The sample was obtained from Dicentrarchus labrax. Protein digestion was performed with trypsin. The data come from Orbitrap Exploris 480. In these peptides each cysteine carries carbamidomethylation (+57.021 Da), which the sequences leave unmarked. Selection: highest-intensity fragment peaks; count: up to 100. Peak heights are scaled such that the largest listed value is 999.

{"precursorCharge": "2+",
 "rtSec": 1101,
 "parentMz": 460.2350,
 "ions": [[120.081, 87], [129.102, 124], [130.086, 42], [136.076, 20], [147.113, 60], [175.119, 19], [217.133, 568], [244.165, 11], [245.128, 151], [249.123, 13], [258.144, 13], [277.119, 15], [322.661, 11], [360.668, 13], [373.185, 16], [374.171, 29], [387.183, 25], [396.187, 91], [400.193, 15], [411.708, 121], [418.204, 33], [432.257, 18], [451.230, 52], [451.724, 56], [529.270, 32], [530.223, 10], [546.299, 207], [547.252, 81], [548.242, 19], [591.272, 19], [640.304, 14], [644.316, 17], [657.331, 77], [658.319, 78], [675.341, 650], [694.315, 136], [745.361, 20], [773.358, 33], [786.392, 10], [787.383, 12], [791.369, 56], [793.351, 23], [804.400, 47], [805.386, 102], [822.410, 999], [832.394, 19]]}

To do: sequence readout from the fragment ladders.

The precursor is at m/z 460.2350, its charge is 2+, and its neutral mass is 918.455 Da.

The y ions, taken from the C-terminus, build up from water plus a proton (19.018):
y1 147.113: +128.095 = K
y3 432.257: +285.144 = a mass that would fit E + R, or V + W
y4 546.299: +114.042 = N
y5 675.341: +129.042 = E
y6 822.410: +147.069 = F
Difference between MH+ and the last y ion: 97.05 = P

Reading the b ions from the N-terminus, with a proton (1.007) as the start:
b2 245.128: +244.121 = a mass that would fit F + P, or L/I + M
b3 374.171: +129.043 = E
b5 644.316: +270.145 = a mass that would fit N + R
b6 773.358: +129.042 = E
From the final b ion to the whole peptide (MH+ minus water): 128.09 = K

The complement of y 432.257 lies 156.10 from b 644.316: R

PFENREK matches; calculated mass 918.456 Da.

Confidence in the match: 99%
Fragment matches: y6 822.410, y5 675.341, a2 217.133, y4 546.299, b2 245.128, y1-H2O 129.102, y6++ 411.708, y6-NH3 805.386, immonium F 120.081, y5-NH3 658.319, y5-H2O 657.331, y1 147.113, precursor-NH3++ 451.724, precursor-H2O++ 451.230, y6-H2O 804.400, y1-NH3 130.086, b6 773.358, y4-NH3 529.270, b3 374.171, b6++ 387.183, a6 745.361, y3 432.257, b5 644.316, internal FE 277.119, internal ENR 400.193, y2-H2O 258.144, internal FE-CO 249.123, b5++ 322.661